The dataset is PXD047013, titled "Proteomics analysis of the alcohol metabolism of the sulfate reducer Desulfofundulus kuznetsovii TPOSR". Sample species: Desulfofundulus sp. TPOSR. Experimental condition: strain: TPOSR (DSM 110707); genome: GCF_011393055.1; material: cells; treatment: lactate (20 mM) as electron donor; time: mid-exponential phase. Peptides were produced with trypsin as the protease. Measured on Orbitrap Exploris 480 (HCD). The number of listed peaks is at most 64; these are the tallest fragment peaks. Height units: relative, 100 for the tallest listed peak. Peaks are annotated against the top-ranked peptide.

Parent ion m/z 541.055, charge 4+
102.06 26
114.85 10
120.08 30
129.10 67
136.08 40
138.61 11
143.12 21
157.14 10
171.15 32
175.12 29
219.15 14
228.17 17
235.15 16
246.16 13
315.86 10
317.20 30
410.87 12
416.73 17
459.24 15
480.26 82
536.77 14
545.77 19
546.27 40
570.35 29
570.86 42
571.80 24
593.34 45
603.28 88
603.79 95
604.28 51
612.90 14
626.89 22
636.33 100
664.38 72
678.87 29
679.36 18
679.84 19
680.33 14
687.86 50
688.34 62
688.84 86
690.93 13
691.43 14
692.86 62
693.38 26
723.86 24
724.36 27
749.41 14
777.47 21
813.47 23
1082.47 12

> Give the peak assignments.
175.12: y1+, 246.16: y2+, 317.20: y3+, 480.26: y4+, 593.34: y5+, 664.38: y6+, 777.47: y7+, 228.17: b2+, 571.80: b10++, 636.33: b11++, 692.86: b12++, 749.41: b13++, 102.06: imm(E), 136.08: imm(Y)

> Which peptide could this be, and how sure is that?
VKEAVREMAQELLALYAAR
Estimated probability: 0.99

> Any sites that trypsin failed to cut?
Cleavage was missed after K2 and R6, for a total of 2.

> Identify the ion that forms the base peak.
The peak at m/z 636.33 is b11++: the first 11 residues (VKEAVREMAQE), charge 2+.